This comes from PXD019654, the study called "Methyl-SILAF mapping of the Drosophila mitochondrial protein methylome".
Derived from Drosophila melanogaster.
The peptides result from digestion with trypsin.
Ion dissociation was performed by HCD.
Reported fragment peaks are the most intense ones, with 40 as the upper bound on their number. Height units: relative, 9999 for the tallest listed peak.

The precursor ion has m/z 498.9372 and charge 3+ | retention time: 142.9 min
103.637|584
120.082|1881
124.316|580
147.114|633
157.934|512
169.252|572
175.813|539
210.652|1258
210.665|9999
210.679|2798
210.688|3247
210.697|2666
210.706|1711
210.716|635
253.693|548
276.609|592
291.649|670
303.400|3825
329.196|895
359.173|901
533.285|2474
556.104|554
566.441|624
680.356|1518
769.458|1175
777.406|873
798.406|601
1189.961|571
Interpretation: NPFVFLPFGFGPR
Certainty: 0.90
Modifications: none
Calculated mass: 1493.7820 Da
Error: +5.2 ppm
Share of listed intensity explained: 20%
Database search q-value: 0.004
Observed mass: 1493.790 Da
Residues the ladder does not order: N1-F3, V4-L6, G9-F10, G11-R13
Peak identities: 120.082 F immonium; 329.196 y3; 359.173 b3; 533.285 y5; 680.356 y6; 777.406 y7